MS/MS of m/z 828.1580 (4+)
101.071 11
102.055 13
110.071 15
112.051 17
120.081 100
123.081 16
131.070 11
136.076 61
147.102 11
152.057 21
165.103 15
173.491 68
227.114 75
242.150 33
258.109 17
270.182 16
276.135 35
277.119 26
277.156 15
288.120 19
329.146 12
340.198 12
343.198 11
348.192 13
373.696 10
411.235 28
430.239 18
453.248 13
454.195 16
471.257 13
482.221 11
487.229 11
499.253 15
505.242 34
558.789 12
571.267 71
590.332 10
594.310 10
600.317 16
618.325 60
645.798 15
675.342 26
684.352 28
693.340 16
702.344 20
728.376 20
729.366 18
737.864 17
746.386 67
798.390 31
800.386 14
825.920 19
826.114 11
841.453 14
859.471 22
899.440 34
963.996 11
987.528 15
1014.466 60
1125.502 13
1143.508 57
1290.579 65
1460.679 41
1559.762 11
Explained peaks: y_2 +HA 227.114, y_3 +I 340.198, y_4 +A 411.235, y_5 +C(+57.02) 571.267, y_6 +L 684.352, y_7 +N 798.390, y_8 +T 899.440, y_9 +D 1014.466, y_10 +E 1143.508, y_11 +F 1290.579, y_11++ 645.798, y_12++ +L 702.344, y_13 +G 1460.679, y_14 +V 1559.762, b_2 +FQ 276.135, b_5 +SAA 505.242, b_6 +I 618.325, b_7 +G 675.342, b_8 +A 746.386, b_9 +L 859.471, b_10 +Q 987.528, y_10-H2O 1125.502, y_12-H2O++ 693.340, b_5-H2O 487.229, b_6-H2O 600.317, b_8-H2O 728.376, b_8-NH3 729.366, b_9-H2O 841.453, a_6 590.332, internal LQ 242.150, internal QE 258.109, internal LVG 270.182, internal FE 277.119, internal YL 277.156, internal EAS 288.120, internal QEA 329.146, internal SAAI 343.198, internal AYL 348.192, internal C(+57.02)AIH 482.221, Imm-Q 101.071, Imm-E 102.055, Imm-H 110.071, Imm-F 120.081, Imm-Y 136.076
Rank 1: FQSAAIGALQEASEAYLVGLFEDTNLC(+57.02)AIHA
Posterior probability: 0.99
Mods: carbamidomethylation on C27; Molecular formula: C147H225N37O48S; Mass error: +0.2 ppm; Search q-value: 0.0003; Residues whose order the peaks leave open: F1-Q2, S3-A5, E11-L17, H30-A31

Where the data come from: Organism(s): Homo sapiens. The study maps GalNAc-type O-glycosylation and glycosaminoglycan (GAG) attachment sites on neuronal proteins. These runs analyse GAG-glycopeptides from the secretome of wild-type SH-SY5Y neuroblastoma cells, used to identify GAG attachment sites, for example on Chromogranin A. Sample details: strain: SH-SY5Y; material: conditioned culture medium (secretome); genotype: wild type; medium: serum-free RPMI. The proteins had been digested by trypsin. Instrument: Orbitrap Fusion; fragmentation: HCD.